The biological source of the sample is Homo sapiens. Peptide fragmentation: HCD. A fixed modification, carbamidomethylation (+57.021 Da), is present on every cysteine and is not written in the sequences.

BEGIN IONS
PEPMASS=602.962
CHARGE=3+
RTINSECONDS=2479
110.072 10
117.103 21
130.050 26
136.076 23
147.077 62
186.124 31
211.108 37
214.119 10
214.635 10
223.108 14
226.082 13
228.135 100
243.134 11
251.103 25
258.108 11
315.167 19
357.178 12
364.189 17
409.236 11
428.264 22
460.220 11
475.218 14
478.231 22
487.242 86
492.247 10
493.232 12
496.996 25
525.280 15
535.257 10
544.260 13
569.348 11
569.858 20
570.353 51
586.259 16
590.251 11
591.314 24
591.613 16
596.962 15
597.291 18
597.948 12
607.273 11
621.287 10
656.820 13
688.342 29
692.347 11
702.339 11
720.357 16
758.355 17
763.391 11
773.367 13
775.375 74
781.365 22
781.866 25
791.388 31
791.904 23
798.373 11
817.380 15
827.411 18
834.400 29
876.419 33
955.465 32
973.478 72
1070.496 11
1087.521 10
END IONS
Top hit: VQSYLENPTSYHLQQ (very high, 99%)
Modified residues: none | Molecular formula: C80H119N21O27 | Bonds covered: 11 of 14 | Protein match: Transcription factor EB (TFEB, P19484) | Protein positions: 72-86 | Observed mass: 1805.864 Da | Stretches of unproven order: V1-Q2, H12-Q14
Explained peaks: immonium H = 110.072, y1-NH3 = 130.050, immonium Y = 136.076, y1 = 147.077, b2-NH3 = 211.108, SY-CO internal = 223.108, b2 = 228.135, LE internal = 243.134, SY internal = 251.103, y2-NH3 = 258.108, b3 = 315.167, LEN internal = 357.178, SYL internal = 364.189, b4-H2O = 460.220, b4 = 478.231, y8++ = 487.242, QSYL internal = 492.247, SYLE internal = 493.232, y4 = 525.280, y9-H2O++ = 535.257, y9++ = 544.260, PTSYH internal = 586.259, b5 = 591.314, p-H2O+++ = 596.962, p-NH3+++ = 597.291, y11-NH3++ = 656.820, y5 = 688.342, b6 = 720.357, y6-NH3 = 758.355, y6 = 775.375, y13-H2O++ = 781.365, y13-NH3++ = 781.866, b7-NH3 = 817.380, b7 = 834.400, y7 = 876.419, y8-H2O = 955.465, y8 = 973.478, y9-NH3 = 1070.496, y9 = 1087.521